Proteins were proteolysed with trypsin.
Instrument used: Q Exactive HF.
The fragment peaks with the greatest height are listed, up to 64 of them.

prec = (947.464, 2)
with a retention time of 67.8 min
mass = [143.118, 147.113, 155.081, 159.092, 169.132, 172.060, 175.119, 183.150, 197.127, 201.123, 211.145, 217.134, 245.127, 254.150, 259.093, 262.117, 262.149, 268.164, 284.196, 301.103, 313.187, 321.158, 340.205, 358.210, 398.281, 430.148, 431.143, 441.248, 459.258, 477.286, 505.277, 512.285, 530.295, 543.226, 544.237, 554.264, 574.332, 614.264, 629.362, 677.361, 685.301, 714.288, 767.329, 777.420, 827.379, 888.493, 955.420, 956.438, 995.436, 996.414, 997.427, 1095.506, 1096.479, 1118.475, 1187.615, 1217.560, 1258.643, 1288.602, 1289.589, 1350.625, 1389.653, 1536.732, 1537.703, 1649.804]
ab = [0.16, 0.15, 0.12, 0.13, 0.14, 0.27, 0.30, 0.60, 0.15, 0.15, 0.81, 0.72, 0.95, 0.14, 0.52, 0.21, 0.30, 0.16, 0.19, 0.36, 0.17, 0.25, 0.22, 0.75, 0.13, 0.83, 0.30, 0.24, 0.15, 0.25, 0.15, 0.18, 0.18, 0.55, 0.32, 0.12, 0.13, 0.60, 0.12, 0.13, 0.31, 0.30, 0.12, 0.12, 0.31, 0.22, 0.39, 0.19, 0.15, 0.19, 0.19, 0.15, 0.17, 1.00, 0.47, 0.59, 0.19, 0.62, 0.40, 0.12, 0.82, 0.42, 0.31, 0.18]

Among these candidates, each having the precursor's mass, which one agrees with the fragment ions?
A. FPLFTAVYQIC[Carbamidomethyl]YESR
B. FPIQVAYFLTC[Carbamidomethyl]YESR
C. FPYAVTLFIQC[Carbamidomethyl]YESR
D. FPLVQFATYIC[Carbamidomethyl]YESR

Selected: A, FPLFTAVYQIC[Carbamidomethyl]YESR.

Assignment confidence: confident, 99%
Explained peaks:
- y8, 1118.475
- b2, 245.127
- y11, 1389.653
- int PL, 211.145
- b3, 358.210
- a2, 217.134
- y10, 1288.602
- int PL-CO, 183.150
- y9, 1217.560
- y12, 1536.732
- y7, 955.420
- y6, 827.379
- y5, 714.288
- y2, 262.149
- y1, 175.119
- a4, 477.286
- b3-H2O, 340.205
- y13, 1649.804
- int PLFTA, 530.295
- b4, 505.277
- int PLFT, 459.258
- b6, 677.361
- y4, 554.264
- int PLFTAV, 629.362